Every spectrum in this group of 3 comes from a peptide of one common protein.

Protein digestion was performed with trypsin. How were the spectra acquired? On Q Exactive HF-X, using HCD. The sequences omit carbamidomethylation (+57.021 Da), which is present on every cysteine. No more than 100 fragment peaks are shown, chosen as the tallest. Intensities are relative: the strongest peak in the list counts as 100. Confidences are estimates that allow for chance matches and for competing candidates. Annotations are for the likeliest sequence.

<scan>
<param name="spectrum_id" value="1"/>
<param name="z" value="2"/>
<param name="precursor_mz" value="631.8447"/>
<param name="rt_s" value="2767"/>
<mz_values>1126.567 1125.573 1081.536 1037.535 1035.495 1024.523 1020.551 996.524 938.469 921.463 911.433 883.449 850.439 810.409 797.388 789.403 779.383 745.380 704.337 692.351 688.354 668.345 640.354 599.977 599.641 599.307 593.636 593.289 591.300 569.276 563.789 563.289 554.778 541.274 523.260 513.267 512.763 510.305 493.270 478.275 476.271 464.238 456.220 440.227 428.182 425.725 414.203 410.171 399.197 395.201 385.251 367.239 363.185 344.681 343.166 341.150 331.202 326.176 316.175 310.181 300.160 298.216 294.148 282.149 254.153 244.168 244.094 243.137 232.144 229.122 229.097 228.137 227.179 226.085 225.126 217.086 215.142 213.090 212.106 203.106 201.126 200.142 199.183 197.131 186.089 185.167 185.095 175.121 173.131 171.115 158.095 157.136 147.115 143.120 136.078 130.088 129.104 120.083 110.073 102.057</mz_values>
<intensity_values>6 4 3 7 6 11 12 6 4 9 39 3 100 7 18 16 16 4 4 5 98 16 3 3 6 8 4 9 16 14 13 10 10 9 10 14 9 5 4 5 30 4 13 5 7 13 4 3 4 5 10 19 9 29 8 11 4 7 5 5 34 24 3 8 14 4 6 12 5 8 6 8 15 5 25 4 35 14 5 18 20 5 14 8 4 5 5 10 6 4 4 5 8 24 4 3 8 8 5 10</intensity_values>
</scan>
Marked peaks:
| m/z | ion |
|---|---|
| 102.06 | a1+ |
| 129.10 | y1-H2O+ |
| 130.09 | y1-NH3+ |
| 136.08 | imm. Y |
| 147.12 | y1+ |
| 215.14 | a2+ |
| 225.13 | b2-H2O+ |
| 243.14 | b2+ |
| 282.15 | b3-H2O+ |
| 300.16 | b3+ |
| 310.18 | y2+ |
| 341.15 | int PNE |
| 425.73 | y7++ |
| 428.18 | int PNES |
| 493.27 | y4-NH3+ |
| 704.34 | int PNESIY |
| 850.44 | y7+ |
| 1020.55 | y9+ |
Sequence: ELGIPNESIYK - confident, 99%

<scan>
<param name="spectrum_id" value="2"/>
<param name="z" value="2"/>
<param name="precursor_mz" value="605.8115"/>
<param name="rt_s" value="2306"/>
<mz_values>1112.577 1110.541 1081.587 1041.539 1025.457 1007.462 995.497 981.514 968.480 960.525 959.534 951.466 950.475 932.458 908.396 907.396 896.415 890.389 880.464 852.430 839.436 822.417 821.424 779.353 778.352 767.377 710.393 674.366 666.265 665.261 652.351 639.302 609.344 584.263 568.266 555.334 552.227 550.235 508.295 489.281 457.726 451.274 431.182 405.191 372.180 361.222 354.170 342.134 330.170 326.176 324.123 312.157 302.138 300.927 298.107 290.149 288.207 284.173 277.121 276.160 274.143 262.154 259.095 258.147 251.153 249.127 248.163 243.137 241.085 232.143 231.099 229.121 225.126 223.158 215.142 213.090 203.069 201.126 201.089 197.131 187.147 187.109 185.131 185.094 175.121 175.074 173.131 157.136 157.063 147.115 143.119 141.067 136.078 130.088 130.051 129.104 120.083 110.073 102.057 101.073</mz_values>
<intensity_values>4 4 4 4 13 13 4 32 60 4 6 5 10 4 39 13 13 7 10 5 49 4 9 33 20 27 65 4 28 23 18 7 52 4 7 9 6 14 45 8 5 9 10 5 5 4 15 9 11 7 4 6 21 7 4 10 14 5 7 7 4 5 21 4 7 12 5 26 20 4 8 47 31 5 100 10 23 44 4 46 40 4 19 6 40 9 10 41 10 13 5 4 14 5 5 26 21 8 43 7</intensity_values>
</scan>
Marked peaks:
| m/z | ion |
|---|---|
| 102.06 | a1+ |
| 136.08 | imm. Y |
| 175.12 | y1+ |
| 215.14 | a2+ |
| 225.13 | b2-H2O+ |
| 243.14 | b2+ |
| 288.21 | y2+ |
| 354.17 | b3-H2O+ |
| 372.18 | b3+ |
| 451.27 | y3+ |
| 508.30 | y4+ |
| 584.26 | b5-H2O+ |
| 609.34 | y5+ |
| 710.39 | y6+ |
| 821.42 | y7-H2O+ |
| 822.42 | y7-NH3+ |
| 839.44 | y7+ |
| 950.48 | y8-H2O+ |
| 968.48 | y8+ |
Sequence: ELEETTGYIR - confident, 99%
Probably mixed in: VETLDYQVSR (2+, m/z 605.32): b2+ 229.12, y2+ 262.15, b3+ 330.17, y3+ 361.22, y4+ 489.28, y5+ 652.35, y6+ 767.38, y7+ 880.46, y8+ 981.51

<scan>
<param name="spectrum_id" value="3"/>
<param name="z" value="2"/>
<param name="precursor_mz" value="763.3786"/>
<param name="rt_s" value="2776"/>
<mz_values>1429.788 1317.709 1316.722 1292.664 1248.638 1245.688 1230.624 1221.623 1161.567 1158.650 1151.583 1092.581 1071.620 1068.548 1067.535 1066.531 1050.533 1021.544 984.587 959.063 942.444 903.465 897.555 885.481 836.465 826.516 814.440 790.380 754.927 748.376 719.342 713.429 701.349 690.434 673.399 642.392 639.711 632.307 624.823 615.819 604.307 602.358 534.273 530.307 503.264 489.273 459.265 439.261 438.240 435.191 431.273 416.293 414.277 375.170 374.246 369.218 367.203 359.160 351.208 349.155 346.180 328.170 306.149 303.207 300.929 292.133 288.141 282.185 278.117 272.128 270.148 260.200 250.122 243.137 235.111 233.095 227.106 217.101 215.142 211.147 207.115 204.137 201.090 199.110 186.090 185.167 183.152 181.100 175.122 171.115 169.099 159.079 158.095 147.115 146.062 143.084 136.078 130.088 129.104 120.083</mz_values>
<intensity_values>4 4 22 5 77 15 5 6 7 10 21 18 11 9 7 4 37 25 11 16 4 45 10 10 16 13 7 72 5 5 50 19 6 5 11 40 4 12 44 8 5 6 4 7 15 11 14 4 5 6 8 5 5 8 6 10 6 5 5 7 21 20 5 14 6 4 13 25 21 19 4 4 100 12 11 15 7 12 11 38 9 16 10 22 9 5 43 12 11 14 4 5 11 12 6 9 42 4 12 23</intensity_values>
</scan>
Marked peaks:
| m/z | ion |
|---|---|
| 120.08 | imm. F |
| 136.08 | imm. Y |
| 158.10 | y1-NH3+ |
| 159.08 | int AS |
| 171.12 | int PT-CO |
| 175.12 | y1+ |
| 181.10 | int PT-H2O |
| 199.11 | int PT |
| 201.09 | int EA |
| 250.12 | a2+ |
| 278.12 | b2+ |
| 328.17 | int PTF-H2O |
| 346.18 | int PTF |
| 359.16 | int ASEA |
| 375.17 | b3+ |
| 459.27 | int PTFL |
| 503.26 | y4+ |
| 530.31 | int PTFLA |
| 615.82 | y11-H2O++ |
| 624.82 | y11++ |
| 632.31 | y5+ |
| 719.34 | y6+ |
| 790.38 | y7+ |
| 903.47 | y8+ |
| 1050.53 | y9+ |
| 1151.58 | y10+ |
| 1230.62 | y11-H2O+ |
| 1248.64 | y11+ |
Sequence: NYPTFLASEAQER - confident, 99%
Probably mixed in: FSAEAGQYAIDNIK (2+, m/z 763.89): y1+ 147.12, b2+ 235.11, y2+ 260.20, b3+ 306.15, y3+ 374.25, b4+ 435.19, y4+ 489.27, y5+ 602.36, y6+ 673.40, y7+ 836.47, y9+ 1021.54, y10+ 1092.58, y11+ 1221.62, y12+ 1292.66

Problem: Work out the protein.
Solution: Cys-tRNA(Pro)/Cys-tRNA(Cys) deacylase (ybaK, A0AAW9K1J4, Carnobacterium maltaromaticum).

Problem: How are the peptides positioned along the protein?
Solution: ELGIPNESIYK (42-52), ELEETTGYIR (95-104), NYPTFLASEAQER (115-127).

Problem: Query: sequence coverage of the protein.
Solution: 34/164 residues (21%).